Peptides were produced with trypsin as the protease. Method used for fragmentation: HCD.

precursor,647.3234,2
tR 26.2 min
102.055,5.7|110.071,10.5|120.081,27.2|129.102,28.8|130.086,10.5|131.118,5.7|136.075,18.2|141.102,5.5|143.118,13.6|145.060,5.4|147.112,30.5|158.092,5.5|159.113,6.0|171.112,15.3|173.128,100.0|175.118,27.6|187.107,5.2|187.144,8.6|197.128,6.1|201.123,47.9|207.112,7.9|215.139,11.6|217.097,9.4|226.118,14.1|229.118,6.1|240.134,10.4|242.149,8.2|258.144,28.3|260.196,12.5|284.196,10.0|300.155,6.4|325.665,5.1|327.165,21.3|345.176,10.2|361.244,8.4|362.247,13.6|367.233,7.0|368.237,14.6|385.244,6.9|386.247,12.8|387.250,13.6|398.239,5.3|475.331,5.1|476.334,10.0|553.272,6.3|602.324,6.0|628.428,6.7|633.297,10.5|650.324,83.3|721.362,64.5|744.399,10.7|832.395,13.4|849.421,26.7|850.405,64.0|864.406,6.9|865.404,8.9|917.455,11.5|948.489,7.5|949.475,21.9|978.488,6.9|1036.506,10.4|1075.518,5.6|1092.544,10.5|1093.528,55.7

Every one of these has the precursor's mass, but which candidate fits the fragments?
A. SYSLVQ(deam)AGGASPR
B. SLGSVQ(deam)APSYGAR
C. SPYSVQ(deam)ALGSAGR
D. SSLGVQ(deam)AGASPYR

Best fit: B

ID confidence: 99%
Marked peaks:
Imm-Y 136.08
internal-LG-CO 143.12
internal-GS 145.06
y1-NH3 158.09
internal-SV-CO 159.11
internal-LG 171.11
a2 173.13
y1 175.12
internal-SV 187.11
b2 201.12
internal-VQ(deam) 229.12
b3-H2O 240.13
b3 258.14
internal-VQ(deam)A 300.16
y6^2 325.67
b4-H2O 327.17
b4 345.18
y5 553.27
y6-NH3 633.30
y6 650.32
y7 721.36
y8-H2O 832.40
y8 850.41
y9 949.48
y10 1036.51
y11-H2O 1075.52
y11 1093.53